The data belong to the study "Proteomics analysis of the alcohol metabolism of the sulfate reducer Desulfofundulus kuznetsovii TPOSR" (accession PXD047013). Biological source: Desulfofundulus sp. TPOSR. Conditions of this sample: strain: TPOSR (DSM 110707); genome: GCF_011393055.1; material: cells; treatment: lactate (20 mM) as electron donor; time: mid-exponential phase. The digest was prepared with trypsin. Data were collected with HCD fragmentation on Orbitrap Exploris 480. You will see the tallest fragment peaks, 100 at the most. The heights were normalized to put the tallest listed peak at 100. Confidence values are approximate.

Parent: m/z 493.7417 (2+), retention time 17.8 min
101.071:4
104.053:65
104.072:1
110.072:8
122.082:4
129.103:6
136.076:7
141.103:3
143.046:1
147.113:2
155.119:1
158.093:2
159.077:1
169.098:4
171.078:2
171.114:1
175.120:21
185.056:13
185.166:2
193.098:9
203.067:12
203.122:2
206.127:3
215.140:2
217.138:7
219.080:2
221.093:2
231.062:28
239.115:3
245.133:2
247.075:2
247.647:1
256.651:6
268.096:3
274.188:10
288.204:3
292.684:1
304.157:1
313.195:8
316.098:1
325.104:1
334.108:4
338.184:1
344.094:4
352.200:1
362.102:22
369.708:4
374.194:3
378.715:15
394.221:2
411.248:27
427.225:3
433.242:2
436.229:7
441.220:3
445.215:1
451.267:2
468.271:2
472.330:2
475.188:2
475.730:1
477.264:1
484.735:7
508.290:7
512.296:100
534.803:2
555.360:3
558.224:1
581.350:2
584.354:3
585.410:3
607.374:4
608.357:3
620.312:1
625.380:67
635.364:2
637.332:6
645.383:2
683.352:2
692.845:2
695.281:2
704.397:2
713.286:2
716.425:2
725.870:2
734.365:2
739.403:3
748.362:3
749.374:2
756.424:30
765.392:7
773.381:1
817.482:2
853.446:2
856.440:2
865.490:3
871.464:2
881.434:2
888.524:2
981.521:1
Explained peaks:
mz,ion
175.120,y1 +R
274.188,y2 +V
411.248,y3 +H
512.296,y4 +T
256.651,y4++
625.380,y5 +L
313.195,y5++
756.424,y6 +M
378.715,y6++
436.229,y7++ +D
231.062,b2 +DD
362.102,b3 +M
475.188,b4 +L
158.093,y1-NH3
394.221,y3-NH3
247.647,y4-H2O++
607.374,y5-H2O
608.357,y5-NH3
369.708,y6-H2O++
853.446,y7-H2O
427.225,y7-H2O++
344.094,b3-H2O
558.224,b5-H2O
695.281,b6-H2O
203.067,a2
334.108,a3
484.735,prec-H2O++
215.140,LT internal
217.138,ML-CO internal
219.080,DM-CO internal
239.115,TH internal
245.133,ML internal
247.075,DM internal
338.184,THV internal
352.200,LTH internal
451.267,LTHV internal
104.053,imm(M)
110.072,imm(H)
Candidate sequences: {"DDMLTHVR": "99%"}
Formula: C40H67N13O14S
Calculated mass: 985.4651 Da
Error: +3.8 ppm
Bond coverage: 7 of 7
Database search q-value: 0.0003
Termini: one end was not made by the enzyme
Residues the ladder does not order: none